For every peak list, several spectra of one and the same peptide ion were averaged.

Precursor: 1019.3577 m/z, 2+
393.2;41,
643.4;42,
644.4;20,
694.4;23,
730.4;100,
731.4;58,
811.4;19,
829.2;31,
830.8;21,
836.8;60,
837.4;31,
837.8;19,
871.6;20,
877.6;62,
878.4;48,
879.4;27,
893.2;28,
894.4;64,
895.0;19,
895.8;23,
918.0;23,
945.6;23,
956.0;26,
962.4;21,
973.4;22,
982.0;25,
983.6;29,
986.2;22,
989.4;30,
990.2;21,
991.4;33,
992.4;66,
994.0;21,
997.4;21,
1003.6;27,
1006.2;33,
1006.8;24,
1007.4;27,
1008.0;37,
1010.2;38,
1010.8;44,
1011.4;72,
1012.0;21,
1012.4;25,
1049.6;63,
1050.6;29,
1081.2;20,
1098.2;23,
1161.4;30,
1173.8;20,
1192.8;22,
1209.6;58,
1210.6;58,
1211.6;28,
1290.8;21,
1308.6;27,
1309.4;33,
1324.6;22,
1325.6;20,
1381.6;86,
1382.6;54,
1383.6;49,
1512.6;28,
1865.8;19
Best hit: SYDC[+57.0215]MGDC[+57.0215]GDFSSYMSR
Reliability: 0.99
Not ruled out: -
Mods: carbamidomethylation on C4 and carbamidomethylation on C8 | Molecular formula: C81H116N22O32S4 | Backbone bonds with an ion: 12 of 16 | Residues whose order the peaks leave open: S1-Y2, S13-Y14, M15-R17
Peak identities:
393.2;41 y3,
643.4;42 y5,
644.4;20 y5 isotope,
694.4;23 unknown,
730.4;100 y6,
731.4;58 y6 isotope,
811.4;19 b7-18,
829.2;31 b7,
830.8;21 unknown,
836.8;60 y14^2,
837.4;31 unknown,
837.8;19 unknown,
871.6;20 unknown,
877.6;62 y7,
878.4;48 unknown,
879.4;27 unknown,
893.2;28 unknown,
894.4;64 y15^2,
895.0;19 unknown,
895.8;23 unknown,
918.0;23 unknown,
945.6;23 unknown,
956.0;26 unknown,
962.4;21 unknown,
973.4;22 unknown,
982.0;25 unknown,
983.6;29 unknown,
986.2;22 unknown,
989.4;30 b8,
990.2;21 unknown,
991.4;33 unknown,
992.4;66 y8,
994.0;21 unknown,
997.4;21 unknown,
1003.6;27 unknown,
1006.2;33 unknown,
1006.8;24 unknown,
1007.4;27 unknown,
1008.0;37 unknown,
1010.2;38 unknown,
1010.8;44 parent-18^2,
1011.4;72 unknown,
1012.0;21 unknown,
1012.4;25 unknown,
1049.6;63 y9,
1050.6;29 y9 isotope,
1081.2;20 unknown,
1098.2;23 unknown,
1161.4;30 b10,
1173.8;20 unknown,
1192.8;22 unknown,
1209.6;58 y10,
1210.6;58 unknown,
1211.6;28 unknown,
1290.8;21 unknown,
1308.6;27 b11,
1309.4;33 unknown,
1324.6;22 y11,
1325.6;20 y11 isotope,
1381.6;86 y12,
1382.6;54 y12 isotope,
1383.6;49 unknown,
1512.6;28 y13,
1865.8;19 unknown

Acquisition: Sample source (organism): Danio rerio. MS/MS fragmentation: CID. The fragment scans are low resolution (about ±0.5 m/z).